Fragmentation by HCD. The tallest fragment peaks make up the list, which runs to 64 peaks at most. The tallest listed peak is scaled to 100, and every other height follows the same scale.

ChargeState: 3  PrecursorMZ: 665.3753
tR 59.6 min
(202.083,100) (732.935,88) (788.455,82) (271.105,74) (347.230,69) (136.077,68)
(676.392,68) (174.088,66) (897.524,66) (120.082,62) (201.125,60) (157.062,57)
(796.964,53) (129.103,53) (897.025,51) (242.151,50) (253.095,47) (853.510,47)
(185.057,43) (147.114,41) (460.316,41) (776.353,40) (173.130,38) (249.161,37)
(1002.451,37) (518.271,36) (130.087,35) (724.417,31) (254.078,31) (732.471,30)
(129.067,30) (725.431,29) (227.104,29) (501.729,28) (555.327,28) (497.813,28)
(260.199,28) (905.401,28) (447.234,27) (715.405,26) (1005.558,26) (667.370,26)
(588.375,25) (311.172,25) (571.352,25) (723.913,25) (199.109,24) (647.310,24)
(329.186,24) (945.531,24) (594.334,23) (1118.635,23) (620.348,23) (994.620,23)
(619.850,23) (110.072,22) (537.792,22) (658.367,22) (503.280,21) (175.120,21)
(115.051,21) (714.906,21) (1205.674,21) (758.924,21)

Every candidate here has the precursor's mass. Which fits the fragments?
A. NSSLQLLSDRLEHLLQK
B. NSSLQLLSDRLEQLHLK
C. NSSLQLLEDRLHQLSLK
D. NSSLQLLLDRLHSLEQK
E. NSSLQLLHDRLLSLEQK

Result: C, NSSLQLLEDRLHQLSLK. Matching b and y ions: 8 for A, 9 for B, 16 for C, 8 for D and 8 for E.

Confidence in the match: high, 99%
Peak labels:
| m/z | ion |
|---|---|
| 147.114 | y1 |
| 260.199 | y2 |
| 347.230 | y3 |
| 460.316 | y4 |
| 588.375 | y5 |
| 725.431 | y6 |
| 994.620 | y8 |
| 497.813 | y8^2+ |
| 555.327 | y9^2+ |
| 619.850 | y10^2+ |
| 676.392 | y11^2+ |
| 732.935 | y12^2+ |
| 796.964 | y13^2+ |
| 853.510 | y14^2+ |
| 897.025 | y15^2+ |
| 202.083 | b2 |
| 129.103 | y1-18 |
| 130.087 | y1-17 |
| 571.352 | y5-17 |
| 724.417 | y12-17^2+ |
| 788.455 | y13-17^2+ |
| 185.057 | b2-17 |
| 271.105 | b3-18 |
| 174.088 | a2 |
| 173.130 | int SL-28 |
| 201.125 | int SL |
| 242.151 | int LQ |
| 311.172 | int SLQ-18 |
| 329.186 | int SLQ |
| 110.072 | immonium H |
| 620.348 | y10^2+ M+1 |
| 897.524 | y15^2+ M+1 |